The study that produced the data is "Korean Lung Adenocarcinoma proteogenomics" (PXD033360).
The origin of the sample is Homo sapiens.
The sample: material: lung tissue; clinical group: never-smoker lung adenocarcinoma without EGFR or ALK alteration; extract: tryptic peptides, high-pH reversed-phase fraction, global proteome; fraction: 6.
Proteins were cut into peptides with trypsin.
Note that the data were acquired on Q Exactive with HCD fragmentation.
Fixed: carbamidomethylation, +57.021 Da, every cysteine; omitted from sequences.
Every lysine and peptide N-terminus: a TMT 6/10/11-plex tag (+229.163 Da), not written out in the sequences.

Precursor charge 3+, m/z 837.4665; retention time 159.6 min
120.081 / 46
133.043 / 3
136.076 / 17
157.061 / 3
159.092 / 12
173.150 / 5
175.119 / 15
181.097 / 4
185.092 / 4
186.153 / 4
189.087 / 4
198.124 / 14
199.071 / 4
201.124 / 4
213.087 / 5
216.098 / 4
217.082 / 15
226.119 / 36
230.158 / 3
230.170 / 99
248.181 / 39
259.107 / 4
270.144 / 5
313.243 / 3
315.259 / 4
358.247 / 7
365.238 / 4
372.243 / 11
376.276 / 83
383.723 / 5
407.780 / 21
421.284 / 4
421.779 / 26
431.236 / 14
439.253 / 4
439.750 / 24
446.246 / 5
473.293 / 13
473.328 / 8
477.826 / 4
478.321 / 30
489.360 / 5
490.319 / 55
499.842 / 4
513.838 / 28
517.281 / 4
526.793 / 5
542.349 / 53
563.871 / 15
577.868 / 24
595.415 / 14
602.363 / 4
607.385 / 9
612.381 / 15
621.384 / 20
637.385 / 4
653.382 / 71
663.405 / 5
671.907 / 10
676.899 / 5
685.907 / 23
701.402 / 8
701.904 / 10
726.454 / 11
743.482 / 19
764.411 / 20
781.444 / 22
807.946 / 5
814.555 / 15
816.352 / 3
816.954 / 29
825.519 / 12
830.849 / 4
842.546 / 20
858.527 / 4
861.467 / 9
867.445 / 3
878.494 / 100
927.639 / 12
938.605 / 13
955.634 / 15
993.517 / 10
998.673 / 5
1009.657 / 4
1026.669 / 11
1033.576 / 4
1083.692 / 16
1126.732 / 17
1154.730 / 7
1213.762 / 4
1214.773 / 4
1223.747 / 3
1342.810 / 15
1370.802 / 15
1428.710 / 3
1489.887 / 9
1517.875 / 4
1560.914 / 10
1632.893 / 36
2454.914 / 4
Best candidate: RLIMVLAGASEFDPQYNK [confident, 99%]
Chemical formula: C108[13C]8H186N26[15N]2O31S
Precursor error: +0.3 ppm
Explained intensity: 80%
Backbone bonds with an ion: 14 of 17
Source protein: Translocation protein SEC63 homolog (SEC63, Q9UGP8)
Observed mass: 2509.378 Da
Residues whose order the peaks leave open: R1-M4
Marked peaks:
120.08 → imm F
136.08 → imm Y
185.09 → DP-CO internal
189.09 → SE-CO internal
198.12 → PQ-CO internal
199.07 → SE-H2O internal
213.09 → DP internal
216.10 → GAS internal
217.08 → SE internal
226.12 → PQ internal
230.17 → intact tag
372.24 → b4++
376.28 → y1
421.78 → b5++
431.24 → y5-NH3++
439.75 → y5++
473.29 → y2-NH3
478.32 → b6++
490.32 → y2
513.84 → b7++
542.35 → b8++
577.87 → b9++
595.42 → b3-NH3
612.38 → b10-H2O++
621.38 → b10++
653.38 → y3
676.90 → b11-H2O++
685.91 → b11++
726.45 → b4-NH3
743.48 → b4
764.41 → y4-NH3
781.44 → y4
807.95 → b13-H2O++
814.56 → a5
816.95 → b13++
825.52 → b5-NH3
842.55 → b5
861.47 → y5-NH3
878.49 → y5
927.64 → a6
938.61 → b6-NH3
955.63 → b6
993.52 → y6
998.67 → a7
1026.67 → b7
1083.69 → b8
1126.73 → a9
1154.73 → b9
1223.75 → b10-H2O
1342.81 → a11
1370.80 → b11
1517.88 → b12
1632.89 → b13